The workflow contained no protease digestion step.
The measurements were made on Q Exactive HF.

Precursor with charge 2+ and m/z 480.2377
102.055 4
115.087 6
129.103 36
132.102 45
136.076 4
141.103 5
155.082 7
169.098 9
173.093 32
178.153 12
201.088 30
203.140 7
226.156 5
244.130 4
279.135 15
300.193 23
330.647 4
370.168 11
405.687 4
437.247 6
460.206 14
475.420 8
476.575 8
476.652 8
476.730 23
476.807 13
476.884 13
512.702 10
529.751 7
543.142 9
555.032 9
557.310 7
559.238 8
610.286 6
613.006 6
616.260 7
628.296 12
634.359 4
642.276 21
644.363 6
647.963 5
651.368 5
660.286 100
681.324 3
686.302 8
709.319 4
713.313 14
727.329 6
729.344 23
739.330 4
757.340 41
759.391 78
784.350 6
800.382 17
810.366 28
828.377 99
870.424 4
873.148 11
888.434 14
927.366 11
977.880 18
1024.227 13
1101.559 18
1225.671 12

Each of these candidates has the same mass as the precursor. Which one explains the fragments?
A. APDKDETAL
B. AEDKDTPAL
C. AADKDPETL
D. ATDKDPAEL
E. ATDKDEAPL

Candidate B, AEDKDTPAL.

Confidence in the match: 0.99
Annotation:
102.06: Imm-E
132.10: y_1
141.10: internal PA-CO
169.10: internal PA
173.09: a_2
201.09: b_2
203.14: y_2
244.13: internal DK
300.19: y_3
330.65: b_6²⁺
370.17: b_7-H2O²⁺
405.69: b_8-H2O²⁺
460.21: internal DKDT
559.24: b_5
642.28: b_6-H2O
644.36: y_6
660.29: b_6
729.34: a_7
739.33: b_7-H2O
757.34: b_7
759.39: y_7
800.38: a_8
810.37: b_8-H2O
828.38: b_8
870.42: y_8-H2O
888.43: y_8